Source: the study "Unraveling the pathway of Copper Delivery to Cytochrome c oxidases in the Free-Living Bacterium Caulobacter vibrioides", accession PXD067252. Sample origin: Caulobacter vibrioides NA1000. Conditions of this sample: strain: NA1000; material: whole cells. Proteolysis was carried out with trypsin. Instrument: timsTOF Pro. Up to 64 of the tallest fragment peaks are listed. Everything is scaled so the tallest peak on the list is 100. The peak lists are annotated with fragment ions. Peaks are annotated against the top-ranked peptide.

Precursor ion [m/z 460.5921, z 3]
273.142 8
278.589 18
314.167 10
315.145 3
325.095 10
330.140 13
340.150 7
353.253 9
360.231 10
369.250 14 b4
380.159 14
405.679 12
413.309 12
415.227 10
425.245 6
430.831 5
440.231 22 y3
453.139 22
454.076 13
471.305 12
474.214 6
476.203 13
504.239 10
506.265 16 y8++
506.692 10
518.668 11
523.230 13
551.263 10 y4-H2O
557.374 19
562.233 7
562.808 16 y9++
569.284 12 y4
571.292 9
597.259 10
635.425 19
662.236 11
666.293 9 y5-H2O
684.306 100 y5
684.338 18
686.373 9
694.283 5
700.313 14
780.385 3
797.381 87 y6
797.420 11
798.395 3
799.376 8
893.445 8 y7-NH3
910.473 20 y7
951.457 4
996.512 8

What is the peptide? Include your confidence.
ALALTIIDEQHR
Confidence: 99%